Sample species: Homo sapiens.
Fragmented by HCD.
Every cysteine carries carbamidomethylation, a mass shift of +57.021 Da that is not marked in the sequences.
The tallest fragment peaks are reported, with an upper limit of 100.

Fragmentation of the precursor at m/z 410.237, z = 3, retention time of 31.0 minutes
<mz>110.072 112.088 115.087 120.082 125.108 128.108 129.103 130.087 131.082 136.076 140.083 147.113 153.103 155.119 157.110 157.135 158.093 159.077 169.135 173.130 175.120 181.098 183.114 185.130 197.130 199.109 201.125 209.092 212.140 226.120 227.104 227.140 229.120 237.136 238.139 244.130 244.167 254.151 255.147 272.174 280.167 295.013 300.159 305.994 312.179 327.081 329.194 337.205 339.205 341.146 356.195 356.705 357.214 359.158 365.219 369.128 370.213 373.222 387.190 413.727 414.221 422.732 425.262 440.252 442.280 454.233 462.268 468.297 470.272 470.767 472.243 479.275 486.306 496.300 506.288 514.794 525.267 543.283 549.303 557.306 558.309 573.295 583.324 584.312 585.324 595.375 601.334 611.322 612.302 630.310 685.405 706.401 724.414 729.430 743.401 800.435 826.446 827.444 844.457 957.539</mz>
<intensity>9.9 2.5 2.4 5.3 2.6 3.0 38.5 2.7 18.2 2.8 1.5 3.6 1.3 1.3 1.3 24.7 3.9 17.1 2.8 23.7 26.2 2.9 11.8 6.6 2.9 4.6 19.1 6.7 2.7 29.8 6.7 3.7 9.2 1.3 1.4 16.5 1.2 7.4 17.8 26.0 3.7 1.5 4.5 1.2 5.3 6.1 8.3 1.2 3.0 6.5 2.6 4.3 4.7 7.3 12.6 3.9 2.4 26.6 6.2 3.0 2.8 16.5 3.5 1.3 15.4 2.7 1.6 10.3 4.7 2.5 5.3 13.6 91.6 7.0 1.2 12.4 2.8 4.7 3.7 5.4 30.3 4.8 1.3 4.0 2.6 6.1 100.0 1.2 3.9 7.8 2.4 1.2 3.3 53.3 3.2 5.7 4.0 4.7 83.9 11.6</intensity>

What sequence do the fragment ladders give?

The neutral mass calculated from the precursor m/z 410.237 and charge 3+ is 1227.689 Da.

Starting from water plus a proton (19.018), the y series reads from the C-terminus:
y1 175.120: +156.102 = R
y2 272.174: +97.054 = P
y3 373.222: +101.048 = T
y4 486.306: +113.084 = L/I
y5 601.334: +115.028 = D
y6 729.430: +128.096 = K
y7 844.457: +115.027 = D
From the last y ion to the intact peptide (MH+): 384.24 = a gap (residues unknown)

Reading from the N-terminal end, the b series starts at a proton (1.007):
b2 201.125: +200.118 = a gap that could be L/I + S, or T + V
b 743.401: +542.276 = a gap (residues unknown)
b 957.539: +214.138 = a gap that could be L/I + T
Gap from the last b ion to MH+ - H2O: 253.15 = a gap that could be P + R

The complement of y 844.457 lies 184.12 from b 201.125: a gap that could be A + L/I

So far the sequence reads [gap 200.118][gap 184.12]DKDLTPR, with masses in place of the unread parts. L stands for leucine or isoleucine, which have the same mass.

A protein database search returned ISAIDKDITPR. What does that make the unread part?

Gap 200.118 -> IS (200.116)
Gap 184.12 -> AI (184.121)
Peptide mass: 1227.682 Da (calculated).

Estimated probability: 0.99
Matched peaks: 112.09 is imm R-NH3 | 131.08 is internal SA-CO | 157.11 is y1-H2O+ | 157.14 is internal AI-CO | 158.09 is y1-NH3+ | 159.08 is internal SA | 173.13 is a2+ | 175.12 is y1+ | 181.10 is internal TP-H2O | 183.11 is b2-H2O+ | 185.13 is internal AI | 199.11 is internal TP | 201.13 is b2+ | 229.12 is internal ID | 244.13 is internal DK | 244.17 is a3+ | 254.15 is b3-H2O+ | 255.15 is y2-NH3+ | 272.17 is y2+ | 300.16 is internal AID | 356.20 is y3-NH3+ | 356.71 is y6-NH3++ | 357.21 is internal IDK | 359.16 is internal DKD | 365.22 is y6++ | 373.22 is y3+ | 387.19 is internal SAID | 413.73 is y7-H2O++ | 414.22 is y7-NH3++ | 422.73 is y7++ | 468.30 is y4-H2O+ | 470.27 is y8-H2O++ | 472.24 is internal IDKD | 486.31 is y4+ | 514.79 is y9++ | 549.30 is y10-H2O++ | 558.31 is y10++ | 583.32 is y5-H2O+ | 584.31 is y5-NH3+ | 601.33 is y5+ | 729.43 is y6+ | 743.40 is b7+ | 826.45 is y7-H2O+ | 844.46 is y7+ | 957.54 is b9+